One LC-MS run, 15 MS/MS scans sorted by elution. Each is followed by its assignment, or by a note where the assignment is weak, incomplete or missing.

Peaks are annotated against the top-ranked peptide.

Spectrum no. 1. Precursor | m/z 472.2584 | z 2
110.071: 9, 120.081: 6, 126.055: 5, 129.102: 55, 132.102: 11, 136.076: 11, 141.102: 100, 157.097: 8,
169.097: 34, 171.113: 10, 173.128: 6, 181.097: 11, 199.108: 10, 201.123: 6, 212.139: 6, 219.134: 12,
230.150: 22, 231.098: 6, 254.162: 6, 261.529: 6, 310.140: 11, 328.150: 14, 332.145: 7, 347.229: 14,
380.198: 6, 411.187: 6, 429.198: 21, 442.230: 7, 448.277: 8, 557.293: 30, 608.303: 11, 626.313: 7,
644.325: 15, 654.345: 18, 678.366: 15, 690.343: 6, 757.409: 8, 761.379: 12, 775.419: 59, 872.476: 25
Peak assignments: 132.102: y1 | 219.134: y2 | 347.229: y3 | 448.277: y4 | 678.366: y6 | 775.419: y7 | 872.476: y8 | 169.097: b2 | 201.123: y2-H2O | 757.409: y7-H2O | 141.102: a2 | 171.113: internal-PT-CO | 181.097: internal-PT-H2O | 199.108: internal-PT | 212.139: internal-TK-H2O | 230.150: internal-TK | 231.098: internal-TE | 310.140: internal-PTE-H2O | 328.150: internal-PTE | 332.145: internal-TET | 429.198: internal-PTET | 557.293: internal-PTETK | 644.325: internal-PTETKS | 654.345: internal-PPTETK
Best candidate: APPTETKSL
Assignment confidence: 99%
Elemental formula: C41H70N10O15; Matched intensity: 74%; Backbone bonds with an ion: 7 of 8; From protein: Bromodomain adjacent to zinc finger domain protein 1A (BAZ1A, Q9NRL2); Order not fixed by the main ion series: T4-E5

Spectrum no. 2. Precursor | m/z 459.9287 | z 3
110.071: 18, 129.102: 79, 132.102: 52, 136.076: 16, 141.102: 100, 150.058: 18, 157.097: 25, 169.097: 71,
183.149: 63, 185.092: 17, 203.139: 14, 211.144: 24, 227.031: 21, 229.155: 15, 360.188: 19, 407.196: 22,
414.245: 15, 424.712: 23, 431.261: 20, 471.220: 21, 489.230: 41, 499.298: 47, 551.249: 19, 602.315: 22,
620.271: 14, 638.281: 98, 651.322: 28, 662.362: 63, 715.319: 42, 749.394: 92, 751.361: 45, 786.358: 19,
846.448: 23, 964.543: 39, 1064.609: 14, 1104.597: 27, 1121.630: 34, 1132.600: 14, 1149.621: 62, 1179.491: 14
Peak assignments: 132.102: y1 | 229.155: y2 | 414.245: b8++ | 964.543: b9 | 1149.621: b11 | 211.144: y2-H2O | 1132.600: b11-NH3 | 1121.630: a11 | 110.071: imm(H)
Best candidate: LRSVGASRHQGPL
Assignment confidence: 90%
Elemental formula: C58H100N22O17; Matched intensity: 19%; Backbone bonds with an ion: 4 of 12; From protein: HLA class II histocompatibility antigen, DQ alpha 1 chain (HLA-DQA1, P01909); Order not fixed by the main ion series: L1-R8, Q10-G11
Probably co-isolated: APLSGSKEM (2+, m/z 460.23): 150.058: y1 | 169.097: b2 | 407.196: y3 | 551.249: y5 | 638.281: y6 | 751.361: y7

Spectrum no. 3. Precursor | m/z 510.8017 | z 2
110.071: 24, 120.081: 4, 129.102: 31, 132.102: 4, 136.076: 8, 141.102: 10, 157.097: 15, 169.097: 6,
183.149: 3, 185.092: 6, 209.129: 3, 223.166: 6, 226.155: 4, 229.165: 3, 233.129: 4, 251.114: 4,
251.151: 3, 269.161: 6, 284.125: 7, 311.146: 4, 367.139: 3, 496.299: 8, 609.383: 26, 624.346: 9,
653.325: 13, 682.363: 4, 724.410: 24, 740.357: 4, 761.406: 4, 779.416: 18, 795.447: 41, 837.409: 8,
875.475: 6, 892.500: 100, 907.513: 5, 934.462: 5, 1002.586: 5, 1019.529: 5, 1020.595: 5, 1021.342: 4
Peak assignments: 132.102: y1 | 269.161: y2 | 496.299: y4 | 609.383: y5 | 724.410: y6 | 795.447: y7 | 892.500: y8 | 226.155: b2 | 251.151: y2-H2O | 875.475: y8-NH3 | 209.129: b2-NH3 | 1020.595: p | 141.102: internal-PA-CO | 169.097: internal-PA | 284.125: internal-PAD | 624.346: internal-PADLAR | 110.071: imm(H)
Best candidate: KPADLARHL
Assignment confidence: 99%
Elemental formula: C45H77N15O12; Matched intensity: 64%; Backbone bonds with an ion: 7 of 8; From protein: Rab3 GTPase-activating protein catalytic subunit (RAB3GAP1, Q15042); Order not fixed by the main ion series: A6-R7

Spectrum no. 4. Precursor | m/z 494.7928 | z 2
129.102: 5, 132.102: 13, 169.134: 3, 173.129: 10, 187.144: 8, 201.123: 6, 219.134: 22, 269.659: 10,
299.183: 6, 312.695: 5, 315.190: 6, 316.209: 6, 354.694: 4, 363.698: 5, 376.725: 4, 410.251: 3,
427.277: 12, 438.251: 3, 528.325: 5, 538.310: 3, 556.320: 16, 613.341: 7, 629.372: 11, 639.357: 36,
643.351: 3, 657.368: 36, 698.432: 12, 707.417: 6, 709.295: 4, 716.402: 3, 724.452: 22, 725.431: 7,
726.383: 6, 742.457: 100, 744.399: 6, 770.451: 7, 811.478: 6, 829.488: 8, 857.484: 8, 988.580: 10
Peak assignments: 132.102: y1 | 219.134: y2 | 299.183: b3 | 427.277: b4 | 556.320: b5 | 657.368: b6 | 770.451: b7 | 857.484: b8 | 201.123: y2-H2O | 410.251: b4-NH3 | 538.310: b5-H2O | 269.659: b5-H2O++ | 639.357: b6-H2O | 376.725: b7-H2O++ | 528.325: a5 | 629.372: a6 | 742.457: a7 | 829.488: a8 | 988.580: p
Best candidate: RAAKETISL
Assignment confidence: 99%
Elemental formula: C42H77N13O14; Matched intensity: 70%; Backbone bonds with an ion: 6 of 8; From protein: SH3 domain-binding protein 5 (SH3BP5, O60239); Order not fixed by the main ion series: R1-A3

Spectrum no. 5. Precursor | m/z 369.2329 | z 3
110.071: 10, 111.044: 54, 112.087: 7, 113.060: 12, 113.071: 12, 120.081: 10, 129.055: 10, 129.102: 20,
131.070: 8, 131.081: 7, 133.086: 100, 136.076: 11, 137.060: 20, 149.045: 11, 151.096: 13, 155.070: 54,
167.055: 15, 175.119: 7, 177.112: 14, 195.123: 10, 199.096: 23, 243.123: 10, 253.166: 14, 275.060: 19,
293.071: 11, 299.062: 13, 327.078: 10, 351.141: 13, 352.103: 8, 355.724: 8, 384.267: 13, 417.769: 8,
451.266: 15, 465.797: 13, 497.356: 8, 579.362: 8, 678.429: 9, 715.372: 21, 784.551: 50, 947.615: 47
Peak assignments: 451.266: y3 | 579.362: y4 | 678.429: y5 | 417.769: y6++ | 947.615: y7 | 465.797: y7-NH3++ | 131.081: a2 | 112.087: imm(R-NH3) | 136.076: imm(Y)
Best candidate: GTLRVKLRY
Assignment confidence: 99%
Elemental formula: C50H88N16O12; Matched intensity: 17%; Backbone bonds with an ion: 5 of 8; From protein: Neuropilin-1 (NRP1, O14786); Order not fixed by the main ion series: G1-T2, L7-Y9

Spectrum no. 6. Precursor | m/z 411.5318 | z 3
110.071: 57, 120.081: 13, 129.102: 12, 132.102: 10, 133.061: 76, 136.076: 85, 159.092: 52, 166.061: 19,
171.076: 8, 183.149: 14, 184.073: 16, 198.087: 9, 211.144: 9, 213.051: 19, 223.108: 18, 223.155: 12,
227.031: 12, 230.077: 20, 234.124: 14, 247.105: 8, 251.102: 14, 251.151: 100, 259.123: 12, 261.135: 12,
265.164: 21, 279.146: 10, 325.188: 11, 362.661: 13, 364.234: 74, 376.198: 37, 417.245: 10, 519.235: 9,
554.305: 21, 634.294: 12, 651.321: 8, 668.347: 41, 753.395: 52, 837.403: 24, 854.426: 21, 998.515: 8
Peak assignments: 132.102: y1 | 417.245: y3 | 554.305: y4 | 668.347: y5 | 854.426: y6 | 651.321: y5-NH3 | 837.403: y6-NH3 | 198.087: b2-H2O | 110.071: imm(H) | 136.076: imm(Y) | 159.092: imm(W)
Best candidate: QSYWNHREL
Assignment confidence: 99%
Elemental formula: C55H77N17O16; Matched intensity: 34%; Backbone bonds with an ion: 5 of 8; From protein: Chromodomain-helicase-DNA-binding protein 4 (CHD4, Q14839); Order not fixed by the main ion series: Q1-Y3, R7-E8

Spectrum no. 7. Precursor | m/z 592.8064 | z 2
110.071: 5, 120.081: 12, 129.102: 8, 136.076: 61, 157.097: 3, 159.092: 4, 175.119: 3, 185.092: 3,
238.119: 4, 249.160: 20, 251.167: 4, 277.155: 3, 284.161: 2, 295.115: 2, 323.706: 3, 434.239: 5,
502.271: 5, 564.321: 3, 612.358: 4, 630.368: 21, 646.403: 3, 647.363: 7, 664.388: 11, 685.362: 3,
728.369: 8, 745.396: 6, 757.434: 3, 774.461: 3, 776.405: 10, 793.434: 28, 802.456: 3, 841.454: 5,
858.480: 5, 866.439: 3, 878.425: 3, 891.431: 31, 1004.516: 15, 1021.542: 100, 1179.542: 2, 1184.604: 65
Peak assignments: 664.388: y5 | 793.434: y6 | 1021.542: y8 | 277.155: b2 | 502.271: b8++ | 434.239: y3-NH3 | 647.363: y5-NH3 | 776.405: y6-NH3 | 891.431: y7-NH3 | 1004.516: y8-NH3 | 249.160: a2 | 1184.604: p | 136.076: imm(Y)
Best candidate: YLDEGRLRY
Assignment confidence: 99%
Elemental formula: C53H81N15O16; Matched intensity: 74%; Backbone bonds with an ion: 5 of 8; From protein: Serine/threonine-protein kinase NLK (NLK, Q9UBE8); Order not fixed by the main ion series: G5-R8

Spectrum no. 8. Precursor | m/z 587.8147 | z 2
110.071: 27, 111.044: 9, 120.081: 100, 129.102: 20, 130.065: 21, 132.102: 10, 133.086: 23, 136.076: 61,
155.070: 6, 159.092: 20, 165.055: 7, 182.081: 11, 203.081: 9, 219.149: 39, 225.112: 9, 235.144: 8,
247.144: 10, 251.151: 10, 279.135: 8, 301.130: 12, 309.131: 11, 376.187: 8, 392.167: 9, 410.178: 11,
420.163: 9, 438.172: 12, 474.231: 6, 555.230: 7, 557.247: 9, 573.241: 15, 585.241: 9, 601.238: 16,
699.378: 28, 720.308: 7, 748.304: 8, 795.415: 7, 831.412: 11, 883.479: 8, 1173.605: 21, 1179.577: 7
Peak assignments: 132.102: y1 | 699.378: b6 | 159.092: imm(W)
Best candidate: [Acetyl]-AVSRKDWSAL
Assignment confidence: 60%

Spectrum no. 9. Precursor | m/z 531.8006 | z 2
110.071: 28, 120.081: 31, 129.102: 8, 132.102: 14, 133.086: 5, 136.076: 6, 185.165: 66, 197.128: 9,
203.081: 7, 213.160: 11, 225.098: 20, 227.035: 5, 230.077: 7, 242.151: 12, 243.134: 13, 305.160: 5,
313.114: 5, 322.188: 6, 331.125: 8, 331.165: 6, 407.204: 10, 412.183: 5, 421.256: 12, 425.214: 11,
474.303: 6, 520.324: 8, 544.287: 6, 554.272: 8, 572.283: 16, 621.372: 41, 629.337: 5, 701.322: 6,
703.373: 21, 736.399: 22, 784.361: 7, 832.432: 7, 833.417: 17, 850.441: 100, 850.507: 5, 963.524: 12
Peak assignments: 322.188: y2 | 421.256: y3 | 520.324: y4 | 621.372: y5 | 736.399: y6 | 850.441: y7 | 963.524: y8 | 213.160: b2 | 305.160: y2-NH3 | 832.432: y7-H2O | 833.417: y7-NH3 | 185.165: a2 | 230.077: internal-ND | 313.114: internal-NDT-H2O | 331.125: internal-NDT | 120.081: imm(F)
Best candidate: VINDTVVRF
Assignment confidence: 99%
Elemental formula: C48H79N13O14; Matched intensity: 60%; Backbone bonds with an ion: 7 of 8; From protein: Centrosome-associated protein 350 (CEP350, Q5VT06); Order not fixed by the main ion series: R8-F9

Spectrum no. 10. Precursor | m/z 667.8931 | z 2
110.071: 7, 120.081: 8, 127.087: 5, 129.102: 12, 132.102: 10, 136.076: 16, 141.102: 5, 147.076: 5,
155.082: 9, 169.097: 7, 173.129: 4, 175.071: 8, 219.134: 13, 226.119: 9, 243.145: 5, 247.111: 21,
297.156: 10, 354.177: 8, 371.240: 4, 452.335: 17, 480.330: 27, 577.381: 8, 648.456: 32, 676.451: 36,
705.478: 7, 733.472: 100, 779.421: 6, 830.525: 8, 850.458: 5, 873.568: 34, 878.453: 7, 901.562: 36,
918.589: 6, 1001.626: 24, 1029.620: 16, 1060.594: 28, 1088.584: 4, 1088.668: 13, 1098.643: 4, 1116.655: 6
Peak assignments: 132.102: y1 | 219.134: y2 | 480.330: b4 | 577.381: b5 | 676.451: b6 | 733.472: b7 | 830.525: b8 | 901.562: b9 | 1029.620: b10 | 1116.655: b11 | 1098.643: b11-H2O | 452.335: a4 | 648.456: a6 | 705.478: a7 | 873.568: a9 | 1001.626: a10 | 127.087: internal-GP-CO | 141.102: internal-PA-CO | 147.076: internal-SS-CO | 155.082: internal-GP | 169.097: internal-PA | 175.071: internal-SS | 226.119: internal-GPA | 297.156: internal-PAQ | 354.177: internal-GPAQ
Best candidate: RPILPVGPAQSSL
Assignment confidence: 99%
Elemental formula: C60H103N17O17; Matched intensity: 75%; Backbone bonds with an ion: 9 of 12; From protein: PH and SEC7 domain-containing protein 4 (PSD4, Q8NDX1); Order not fixed by the main ion series: R1-L4

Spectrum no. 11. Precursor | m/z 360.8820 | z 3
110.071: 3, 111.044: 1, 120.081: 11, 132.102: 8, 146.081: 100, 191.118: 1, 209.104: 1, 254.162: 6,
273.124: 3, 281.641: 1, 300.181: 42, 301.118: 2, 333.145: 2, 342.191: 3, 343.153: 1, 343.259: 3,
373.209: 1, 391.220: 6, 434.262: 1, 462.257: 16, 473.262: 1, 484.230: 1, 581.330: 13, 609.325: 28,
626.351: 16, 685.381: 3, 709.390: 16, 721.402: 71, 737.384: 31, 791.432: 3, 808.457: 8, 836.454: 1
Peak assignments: 132.102: y1 | 254.162: b2 | 391.220: b3 | 462.257: b4 | 609.325: b5 | 737.384: b6 | 836.454: b7 | 373.209: b3-H2O | 434.262: a4 | 581.330: a5 | 709.390: a6 | 808.457: a7 | 484.230: internal-HAFQ | 110.071: imm(H) | 120.081: imm(F)
Best candidate: RPHAFQVIL
Assignment confidence: 99%
Elemental formula: C51H81N15O11; Matched intensity: 37%; Backbone bonds with an ion: 7 of 8; From protein: Pleckstrin homology domain-containing family M member 2 (PLEKHM2, Q8IWE5); Order not fixed by the main ion series: R1-P2

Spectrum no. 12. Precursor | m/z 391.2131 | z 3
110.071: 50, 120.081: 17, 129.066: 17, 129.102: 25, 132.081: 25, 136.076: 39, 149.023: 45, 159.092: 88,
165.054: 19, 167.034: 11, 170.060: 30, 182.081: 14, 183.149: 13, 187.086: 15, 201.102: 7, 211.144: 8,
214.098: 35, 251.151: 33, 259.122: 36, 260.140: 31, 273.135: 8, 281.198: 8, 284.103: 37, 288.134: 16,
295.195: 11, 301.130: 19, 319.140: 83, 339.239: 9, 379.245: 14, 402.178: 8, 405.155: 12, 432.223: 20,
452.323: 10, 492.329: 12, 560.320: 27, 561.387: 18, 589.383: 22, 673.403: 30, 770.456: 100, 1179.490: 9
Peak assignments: 182.081: y1 | 319.140: y2 | 432.223: y3 | 560.320: y4 | 673.403: y5 | 770.456: y6 | 288.134: b2 | 402.178: b3 | 301.130: y2-H2O | 260.140: a2 | 183.149: internal-PL-CO | 211.144: internal-PL | 251.151: internal-LH | 339.239: internal-PLK | 379.245: internal-KLH | 452.323: internal-PLKL | 492.329: internal-LKLH | 589.383: internal-PLKLH | 110.071: imm(H) | 136.076: imm(Y) | 159.092: imm(W)
Best candidate: TWNPLKLHY
Assignment confidence: 99%
Elemental formula: C57H82N14O13; Matched intensity: 63%; Backbone bonds with an ion: 7 of 8; From protein: Golgi phosphoprotein 3 (GOLPH3, Q9H4A6); Order not fixed by the main ion series: T1-W2

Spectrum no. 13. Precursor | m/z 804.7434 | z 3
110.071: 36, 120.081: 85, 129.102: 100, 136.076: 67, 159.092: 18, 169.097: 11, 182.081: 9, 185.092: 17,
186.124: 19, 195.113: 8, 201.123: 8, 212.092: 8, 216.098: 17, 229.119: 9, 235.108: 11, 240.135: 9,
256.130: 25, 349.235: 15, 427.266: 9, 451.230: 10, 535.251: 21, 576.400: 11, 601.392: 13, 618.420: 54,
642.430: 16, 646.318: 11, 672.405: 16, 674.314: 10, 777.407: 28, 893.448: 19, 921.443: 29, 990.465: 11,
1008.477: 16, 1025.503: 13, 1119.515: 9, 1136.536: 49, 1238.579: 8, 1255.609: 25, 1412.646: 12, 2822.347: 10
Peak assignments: 672.405: y6 | 921.443: b8 | 1008.477: b9 | 1136.536: b10 | 1412.646: b12 | 229.119: y2-NH3 | 990.465: b9-H2O | 1119.515: b10-NH3 | 893.448: a8 | 216.098: internal-GSA | 427.266: internal-LGKQ | 120.081: imm(F) | 136.076: imm(Y)
Best candidate: KDSGRDYVSQFEGSALGKQLNL
Assignment confidence: 60%

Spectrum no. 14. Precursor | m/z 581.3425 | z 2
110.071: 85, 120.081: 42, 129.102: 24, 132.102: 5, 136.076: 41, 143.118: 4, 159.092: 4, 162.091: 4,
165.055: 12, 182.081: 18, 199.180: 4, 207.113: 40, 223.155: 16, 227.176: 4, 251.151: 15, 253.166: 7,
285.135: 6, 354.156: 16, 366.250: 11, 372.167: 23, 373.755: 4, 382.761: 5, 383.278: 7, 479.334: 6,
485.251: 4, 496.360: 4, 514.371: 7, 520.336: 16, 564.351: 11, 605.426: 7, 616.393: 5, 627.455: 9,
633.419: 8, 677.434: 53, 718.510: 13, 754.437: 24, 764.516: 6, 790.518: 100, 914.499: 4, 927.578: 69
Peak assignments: 182.081: y1 | 564.351: y4 | 677.434: y5 | 790.518: y6 | 927.578: y7 | 372.167: b3 | 485.251: b4 | 754.437: b6 | 354.156: b3-H2O | 207.113: a2 | 199.180: internal-LI-CO | 223.155: internal-HL-CO | 227.176: internal-LI | 251.151: internal-HL | 285.135: internal-FH | 383.278: internal-LIR | 496.360: internal-LIRL | 520.336: internal-HLIR | 110.071: imm(H) | 120.081: imm(F) | 136.076: imm(Y)
Best candidate: SFHLIRLLY
Assignment confidence: 99%
Elemental formula: C57H88N14O12; Matched intensity: 81%; Backbone bonds with an ion: 6 of 8; Order not fixed by the main ion series: S1-F2

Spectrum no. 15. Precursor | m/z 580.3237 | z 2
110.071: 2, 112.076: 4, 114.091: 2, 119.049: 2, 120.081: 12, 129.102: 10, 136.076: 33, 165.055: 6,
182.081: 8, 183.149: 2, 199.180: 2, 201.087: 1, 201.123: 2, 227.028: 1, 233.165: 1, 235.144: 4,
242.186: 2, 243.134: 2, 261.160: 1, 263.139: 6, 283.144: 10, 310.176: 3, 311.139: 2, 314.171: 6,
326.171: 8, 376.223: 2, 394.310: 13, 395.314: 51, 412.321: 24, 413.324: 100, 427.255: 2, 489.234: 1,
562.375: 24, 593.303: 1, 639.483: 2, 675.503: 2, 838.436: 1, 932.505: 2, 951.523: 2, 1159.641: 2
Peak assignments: 182.081: y1 | 310.176: y2 | 311.139: b2 | 283.144: a2 | 1159.641: p | 120.081: imm(F) | 136.076: imm(Y)
Best candidate: YFLEALLKY
Assignment confidence: 90%
Elemental formula: C59H86N10O14; Matched intensity: 19%; Backbone bonds with an ion: 3 of 8; From protein: Ral GTPase-activating protein subunit alpha-1 (RALGAPA1, Q6GYQ0); Order not fixed by the main ion series: Y1-F2, L3-L7

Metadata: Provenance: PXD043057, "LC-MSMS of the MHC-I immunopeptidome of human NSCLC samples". Source organism: Homo sapiens. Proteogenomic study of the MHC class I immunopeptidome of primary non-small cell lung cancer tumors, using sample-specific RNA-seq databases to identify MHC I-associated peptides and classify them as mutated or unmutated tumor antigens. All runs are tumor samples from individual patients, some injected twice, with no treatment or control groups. Recorded for this sample: material: lung tumor tissue; clinical group: non-small cell lung carcinoma; extract: MHC class I immunoprecipitation (W6/32), eluted peptides. The experiment did not involve protease digestion of the sample. The experiment used orbitrap as its mass spectrometer.